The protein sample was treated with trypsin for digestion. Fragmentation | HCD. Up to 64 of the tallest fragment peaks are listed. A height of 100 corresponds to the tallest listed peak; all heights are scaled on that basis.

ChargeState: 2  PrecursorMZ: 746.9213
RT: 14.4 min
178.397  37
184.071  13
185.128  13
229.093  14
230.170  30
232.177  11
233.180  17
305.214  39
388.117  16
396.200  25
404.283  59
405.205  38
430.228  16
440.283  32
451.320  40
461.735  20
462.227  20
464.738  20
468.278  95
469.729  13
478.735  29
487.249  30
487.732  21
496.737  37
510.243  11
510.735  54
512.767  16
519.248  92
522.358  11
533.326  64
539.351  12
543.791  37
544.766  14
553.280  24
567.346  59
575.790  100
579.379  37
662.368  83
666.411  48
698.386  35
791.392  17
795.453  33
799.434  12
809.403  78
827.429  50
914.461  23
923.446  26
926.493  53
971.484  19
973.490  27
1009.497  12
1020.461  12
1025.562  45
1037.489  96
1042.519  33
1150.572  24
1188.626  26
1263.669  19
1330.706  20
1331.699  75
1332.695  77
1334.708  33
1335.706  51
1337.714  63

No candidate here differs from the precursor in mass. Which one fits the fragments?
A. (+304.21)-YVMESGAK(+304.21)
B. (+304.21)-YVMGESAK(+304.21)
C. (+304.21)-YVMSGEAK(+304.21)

(+304.21)-YVMESGAK(+304.21), option A.

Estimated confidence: 0.99
Annotated peaks: 305.214 tag ion, 440.283 a1+, 451.320 y1+, 468.278 b1+, 522.358 y2+, 539.351 a2+, 567.346 b2+, 579.379 y3+, 666.411 y4+, 698.386 b3+, 795.453 y5+, 799.434 a4+, 827.429 b4+, 914.461 b5+, 926.493 y6+, 971.484 b6+, 1025.562 y7+, 1042.519 b7+